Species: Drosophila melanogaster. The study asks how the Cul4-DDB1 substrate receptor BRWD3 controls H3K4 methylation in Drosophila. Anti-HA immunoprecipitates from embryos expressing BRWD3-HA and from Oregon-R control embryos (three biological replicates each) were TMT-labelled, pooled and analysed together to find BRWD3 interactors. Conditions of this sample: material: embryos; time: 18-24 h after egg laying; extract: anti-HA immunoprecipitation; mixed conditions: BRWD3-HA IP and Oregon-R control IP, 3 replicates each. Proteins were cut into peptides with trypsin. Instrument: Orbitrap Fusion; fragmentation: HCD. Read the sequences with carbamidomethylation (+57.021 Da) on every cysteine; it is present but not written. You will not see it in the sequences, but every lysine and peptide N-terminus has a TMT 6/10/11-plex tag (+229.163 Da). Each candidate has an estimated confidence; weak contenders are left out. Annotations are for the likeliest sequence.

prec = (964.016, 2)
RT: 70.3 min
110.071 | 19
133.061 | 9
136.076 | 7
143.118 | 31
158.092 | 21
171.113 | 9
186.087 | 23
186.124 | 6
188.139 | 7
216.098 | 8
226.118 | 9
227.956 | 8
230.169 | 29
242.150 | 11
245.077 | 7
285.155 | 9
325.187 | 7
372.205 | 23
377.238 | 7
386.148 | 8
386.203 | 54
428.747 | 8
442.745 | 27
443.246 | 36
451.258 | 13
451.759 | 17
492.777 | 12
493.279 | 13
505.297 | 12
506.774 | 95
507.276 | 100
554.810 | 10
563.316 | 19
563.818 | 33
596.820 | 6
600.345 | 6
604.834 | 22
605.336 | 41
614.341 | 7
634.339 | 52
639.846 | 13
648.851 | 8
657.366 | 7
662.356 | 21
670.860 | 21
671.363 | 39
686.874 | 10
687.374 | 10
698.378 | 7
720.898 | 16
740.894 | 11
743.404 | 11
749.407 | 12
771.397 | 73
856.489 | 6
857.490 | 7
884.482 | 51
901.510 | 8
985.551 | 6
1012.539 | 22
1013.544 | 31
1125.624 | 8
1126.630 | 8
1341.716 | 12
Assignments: b1 at 377.238 | b3 at 634.339 | b4 at 771.397 | b5 at 884.482 | b6 at 1012.539 | b6²⁺ at 506.774 | y1-NH3 at 158.092 | a4 at 743.404 | a5 at 856.489 | Imm-H at 110.071 | whole tag at 230.169 | b6²⁺+i at 507.276
Best match: FEQHIQELQEQIR, probability 85% or another sequence or form, probability 15%
Modifications: only the fixed ones | Molecular formula: C82[13C]4H136N23[15N]O26 | Calculated mass: 1926.0162 Da | Intensity explained: 39% | Bonds covered: 5 of 12 | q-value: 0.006 | From protein: Coiled-coil domain-containing protein 22 homolog (CG9951, Q9VVB4) | Residues: 534-546 | Taxon: Drosophila melanogaster | Precursor neutral mass: 1926.017 Da